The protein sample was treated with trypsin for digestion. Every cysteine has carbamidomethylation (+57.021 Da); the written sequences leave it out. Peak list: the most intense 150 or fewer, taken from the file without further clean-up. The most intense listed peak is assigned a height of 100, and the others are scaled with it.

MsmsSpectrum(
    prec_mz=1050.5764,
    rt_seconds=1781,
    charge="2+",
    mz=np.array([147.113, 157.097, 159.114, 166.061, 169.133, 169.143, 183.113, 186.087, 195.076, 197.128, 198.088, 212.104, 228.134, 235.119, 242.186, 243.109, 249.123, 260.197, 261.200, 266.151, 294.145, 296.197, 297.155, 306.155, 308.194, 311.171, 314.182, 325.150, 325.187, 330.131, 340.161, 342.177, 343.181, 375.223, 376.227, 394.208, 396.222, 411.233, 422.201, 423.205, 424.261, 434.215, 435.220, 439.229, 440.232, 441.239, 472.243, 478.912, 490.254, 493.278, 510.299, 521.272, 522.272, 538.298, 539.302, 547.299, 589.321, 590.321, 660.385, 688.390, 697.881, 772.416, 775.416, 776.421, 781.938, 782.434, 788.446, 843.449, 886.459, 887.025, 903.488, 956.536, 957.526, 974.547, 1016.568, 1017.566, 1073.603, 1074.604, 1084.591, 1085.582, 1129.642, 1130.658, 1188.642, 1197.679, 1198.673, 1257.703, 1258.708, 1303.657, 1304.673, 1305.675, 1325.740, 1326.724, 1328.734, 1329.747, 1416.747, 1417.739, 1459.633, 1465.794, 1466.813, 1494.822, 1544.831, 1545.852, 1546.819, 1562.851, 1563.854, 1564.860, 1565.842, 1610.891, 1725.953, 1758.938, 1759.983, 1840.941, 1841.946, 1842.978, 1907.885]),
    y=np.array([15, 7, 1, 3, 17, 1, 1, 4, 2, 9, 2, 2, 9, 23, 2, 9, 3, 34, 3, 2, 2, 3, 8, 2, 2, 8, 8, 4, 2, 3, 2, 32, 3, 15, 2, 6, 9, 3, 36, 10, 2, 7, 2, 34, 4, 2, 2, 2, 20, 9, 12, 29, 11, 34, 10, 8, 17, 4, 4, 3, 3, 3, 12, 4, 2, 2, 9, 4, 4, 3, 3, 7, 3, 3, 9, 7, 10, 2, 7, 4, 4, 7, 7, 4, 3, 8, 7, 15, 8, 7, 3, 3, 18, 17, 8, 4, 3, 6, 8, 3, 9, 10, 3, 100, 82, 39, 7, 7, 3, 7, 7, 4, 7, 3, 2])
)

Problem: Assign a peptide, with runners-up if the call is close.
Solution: VGANPVPHAQILQSVVDDLK
Estimated confidence: high, 99%
Competing matches: none

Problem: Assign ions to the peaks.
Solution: 1562.851 [y14], 1563.854 [y14 M+1], 1564.860 [y14 M+2], 422.201 [b5-NH3], 538.298 [b6], 439.229 [b5], 260.197 [y2], 342.177 [b4], 521.272 [b6-NH3], 235.119 [int PH], 490.254 [y4], 1328.734 [y12], 1329.747 [y12 M+1], 589.321 [y5], 169.133 [int PV-CO], 375.223 [y3], 147.113 [y1], 510.299 [a6], 775.416 [y7], 522.272 [b6-NH3 M+1], 1545.852 [y14-NH3], 539.302 [b6 M+1], 423.205 [b5-NH3 M+1], 197.128 [int PV], 243.109 [int GAN], 1016.568 [y9], 1544.831 [y14-H2O], 228.134 [b3], 1466.813 [y13 M+1], 547.299 [int PHAQI], 314.182 [a4], 311.171 [int NPV], 1257.703 [y11], 1084.591 [b11], 1841.946 [b18 M+1], 434.215 [int PHAQ], 1610.891 [b16], 1565.842 [y14 M+3], 1758.938 [y16], 1017.566 [y9 M+1], 157.097 [b2], 1258.708 [y11 M+1], 1465.794 [y13], 1840.941 [b18], 1129.642 [y10], 590.321 [y5 M+1], 843.449 [b9], 776.421 [y7 M+1], 1197.679 [b12], 660.385 [int PHAQIL], 440.232 [b5 M+1], 325.150 [b4-NH3], 186.087 [int AN], 886.459 [y8-NH3], 1085.582 [b11 M+1], 1325.740 [b13], 772.416 [b8], 411.233 [a5], 261.200 [y2 M+1], 903.488 [y8], 1842.978 [b18 M+2], 1198.673 [b12 M+1], 1326.724 [b13 M+1], 688.390 [y6], 1725.953 [b17], 343.181 [b4 M+1], 697.881 [b14-H2O++], 1494.822 [b15-NH3], 330.131 [int VDD], 782.434 [y14++ M+1], 472.243 [y4-H2O], 781.938 [y14++], 340.161 [int GANP], 435.220 [int PHAQ M+1], 376.227 [y3 M+1], 441.239 [b5 M+2], 306.155 [int PHA], 212.104 [int NP], 242.186 [y2-H2O]